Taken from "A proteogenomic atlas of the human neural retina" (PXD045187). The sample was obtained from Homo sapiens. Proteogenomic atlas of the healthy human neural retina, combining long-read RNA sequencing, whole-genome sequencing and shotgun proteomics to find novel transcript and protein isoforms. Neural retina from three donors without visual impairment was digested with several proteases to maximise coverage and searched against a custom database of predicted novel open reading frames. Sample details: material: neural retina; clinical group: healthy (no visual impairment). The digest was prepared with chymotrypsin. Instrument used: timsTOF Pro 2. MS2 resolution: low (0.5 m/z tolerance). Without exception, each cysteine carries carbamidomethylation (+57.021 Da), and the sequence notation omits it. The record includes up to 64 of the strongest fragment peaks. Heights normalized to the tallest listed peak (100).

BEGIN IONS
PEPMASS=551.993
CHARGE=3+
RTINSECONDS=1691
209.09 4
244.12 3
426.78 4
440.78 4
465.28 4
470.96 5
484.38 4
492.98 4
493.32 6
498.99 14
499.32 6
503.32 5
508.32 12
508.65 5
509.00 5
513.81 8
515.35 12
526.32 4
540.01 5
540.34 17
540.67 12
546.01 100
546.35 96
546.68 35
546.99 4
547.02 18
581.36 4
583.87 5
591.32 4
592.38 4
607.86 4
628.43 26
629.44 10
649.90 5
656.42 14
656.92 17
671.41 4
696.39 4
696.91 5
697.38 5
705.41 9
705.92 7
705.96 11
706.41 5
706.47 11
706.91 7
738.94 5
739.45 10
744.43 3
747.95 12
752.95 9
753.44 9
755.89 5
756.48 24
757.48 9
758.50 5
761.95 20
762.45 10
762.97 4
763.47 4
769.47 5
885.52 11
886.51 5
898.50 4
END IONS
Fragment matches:
b2: 244.12
y8++: 492.98
b9++: 513.81
y4: 515.35
precursor-H2O+++: 546.01
b5-H2O: 581.36
y10++: 592.38
y5: 628.43
y5 13C: 629.44
y11++: 656.42
b12++: 705.41
y6-NH3: 739.45
b13-H2O++: 752.95
y6: 756.48
y6 13C: 757.48
b13++: 761.95
b7: 769.47
y7: 885.52
y7 13C: 886.51
b8: 898.50
Proposed peptide: ENVKKAVEQIRNIL
Est. probability: 0.99
Close rivals: none in contention
PTMs: none; Chemical formula: C72H128N22O22; Share of listed intensity explained: 41%; Measured neutral mass: 1652.957 Da; Peptide ends: one end was not made by the enzyme